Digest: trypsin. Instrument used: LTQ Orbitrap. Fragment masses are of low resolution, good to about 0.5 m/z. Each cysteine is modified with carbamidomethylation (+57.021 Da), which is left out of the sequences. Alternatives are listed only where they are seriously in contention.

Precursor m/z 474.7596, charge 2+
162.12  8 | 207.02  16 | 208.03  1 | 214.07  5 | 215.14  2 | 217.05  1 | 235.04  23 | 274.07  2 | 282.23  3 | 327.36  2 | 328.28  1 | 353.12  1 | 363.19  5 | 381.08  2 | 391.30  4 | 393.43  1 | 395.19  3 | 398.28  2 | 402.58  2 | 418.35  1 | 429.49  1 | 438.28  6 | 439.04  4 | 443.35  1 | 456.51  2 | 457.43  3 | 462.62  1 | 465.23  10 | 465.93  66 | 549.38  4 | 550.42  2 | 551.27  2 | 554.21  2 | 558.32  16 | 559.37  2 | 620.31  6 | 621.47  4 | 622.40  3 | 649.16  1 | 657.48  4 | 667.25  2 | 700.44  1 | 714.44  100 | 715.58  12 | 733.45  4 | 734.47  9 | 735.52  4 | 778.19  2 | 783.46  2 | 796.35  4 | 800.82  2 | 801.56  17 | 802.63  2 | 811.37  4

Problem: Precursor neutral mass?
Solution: Computed: 947.505 Da. Method: (m/z − 1.00728) × 2.

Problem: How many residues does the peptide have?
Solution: Number of residues: 8.

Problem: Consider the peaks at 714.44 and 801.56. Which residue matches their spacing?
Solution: Peak-to-peak difference 87.12; matches serine (S), residue mass 87.03.

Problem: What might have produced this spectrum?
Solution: FSGVYLEK(+6.02) - confident, 99%

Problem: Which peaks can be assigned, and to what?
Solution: 714.44 (y6); 465.93 (precursor-H2O 2+); 235.04 (b2); 801.56 (y7); 207.02 (a2); 558.32 (y4); 715.58 (y6 13C); 391.30 (b4); 796.35 (b7); 657.48 (y5); 282.23 (y2); 395.19 (y3); 783.46 (y7-H2O); 274.07 (b3-H2O); 802.63 (y7 13C); 559.37 (y4 13C)

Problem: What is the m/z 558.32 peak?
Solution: The peak at m/z 558.32 comes from y4, that is, the last 4 residues (YLEK), charge 1+.

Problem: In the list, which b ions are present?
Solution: b2, b4 and b7.